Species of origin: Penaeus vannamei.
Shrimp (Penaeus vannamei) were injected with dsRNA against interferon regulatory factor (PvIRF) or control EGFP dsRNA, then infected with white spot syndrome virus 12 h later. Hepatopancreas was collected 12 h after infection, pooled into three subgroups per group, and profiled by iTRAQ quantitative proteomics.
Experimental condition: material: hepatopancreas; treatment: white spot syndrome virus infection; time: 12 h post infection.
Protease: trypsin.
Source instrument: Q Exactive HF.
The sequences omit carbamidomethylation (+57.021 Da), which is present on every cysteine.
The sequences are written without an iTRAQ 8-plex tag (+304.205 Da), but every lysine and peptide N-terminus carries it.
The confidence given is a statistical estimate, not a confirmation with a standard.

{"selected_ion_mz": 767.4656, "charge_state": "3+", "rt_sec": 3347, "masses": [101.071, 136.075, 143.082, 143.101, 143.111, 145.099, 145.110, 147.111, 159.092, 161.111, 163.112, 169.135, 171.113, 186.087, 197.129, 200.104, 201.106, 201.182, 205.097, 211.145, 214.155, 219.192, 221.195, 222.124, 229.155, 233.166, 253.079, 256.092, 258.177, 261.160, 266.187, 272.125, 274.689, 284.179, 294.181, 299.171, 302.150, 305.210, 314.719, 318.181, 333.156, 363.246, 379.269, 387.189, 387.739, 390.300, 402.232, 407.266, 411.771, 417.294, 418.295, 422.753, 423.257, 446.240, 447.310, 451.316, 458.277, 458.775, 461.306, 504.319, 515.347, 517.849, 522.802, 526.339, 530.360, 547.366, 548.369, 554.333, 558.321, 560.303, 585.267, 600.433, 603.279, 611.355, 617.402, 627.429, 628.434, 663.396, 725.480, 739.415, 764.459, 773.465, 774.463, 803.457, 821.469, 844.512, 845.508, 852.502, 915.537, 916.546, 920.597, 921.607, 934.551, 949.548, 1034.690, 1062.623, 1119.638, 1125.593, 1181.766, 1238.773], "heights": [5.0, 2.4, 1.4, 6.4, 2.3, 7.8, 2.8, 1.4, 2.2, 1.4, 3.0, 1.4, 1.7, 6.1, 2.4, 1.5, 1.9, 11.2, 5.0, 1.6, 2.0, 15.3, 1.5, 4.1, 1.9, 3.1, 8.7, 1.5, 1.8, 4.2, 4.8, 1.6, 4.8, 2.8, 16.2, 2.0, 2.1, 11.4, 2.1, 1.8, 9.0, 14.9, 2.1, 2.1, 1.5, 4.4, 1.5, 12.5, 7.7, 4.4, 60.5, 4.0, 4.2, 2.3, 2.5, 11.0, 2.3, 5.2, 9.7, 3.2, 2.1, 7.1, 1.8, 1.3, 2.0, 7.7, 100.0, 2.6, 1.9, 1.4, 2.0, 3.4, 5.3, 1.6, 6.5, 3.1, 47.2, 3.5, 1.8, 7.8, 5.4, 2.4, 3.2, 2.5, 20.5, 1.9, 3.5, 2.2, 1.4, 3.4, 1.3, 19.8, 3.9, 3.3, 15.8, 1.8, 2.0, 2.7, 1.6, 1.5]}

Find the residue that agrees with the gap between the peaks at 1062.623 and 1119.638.
A difference of 57.015 is observed; it matches glycine (G), residue mass 57.021.

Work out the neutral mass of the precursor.
Take the m/z, subtract 1.00728, multiply what remains by 3, and you get 2299.375 Da.

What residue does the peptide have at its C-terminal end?
Lysine, symbol K.

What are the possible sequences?
IPLPPVLFGQLGTDPK
Probability correct: 99%

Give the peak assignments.
548.369 (y2+), 418.295 (b1+), 628.434 (b3+), 821.469 (y5+), 921.607 (b6+), 294.181 (internal PPV), 1034.690 (b7+), 407.266 (internal LPPV), 305.210 (tag ion), 451.316 (y1+), 333.156 (internal FGQ), 617.402 (internal PLPPVL), 186.087 (internal GQ), 764.459 (y4+), 458.775 (y6-H2O++), 205.097 (internal FG), 101.071 (immonium Q), 274.689 (y2++), 390.300 (a1+), 261.160 (internal LF), 934.551 (y6+), 663.396 (y3+), 600.433 (a3+), 916.546 (y6-H2O+), 504.319 (internal PLPPV), 233.166 (internal LF-CO), 554.333 (internal PPVLF), 803.457 (y5-H2O+), 197.129 (internal PV), 446.240 (internal LFGQ), 515.347 (b2+), 387.189 (internal LGTD), 1119.638 (y8+), 299.171 (internal GQL), 530.360 (y2-H2O+), 558.321 (y13+++), 522.802 (y7-H2O++), 318.181 (internal LFG), 1062.623 (y7+), 725.480 (b4+), 171.113 (internal LG), 1181.766 (b8+), 211.145 (internal PL), 611.355 (internal PPVLFG), 1238.773 (b9+), 402.232 (y5-H2O++), 169.135 (internal PV-CO)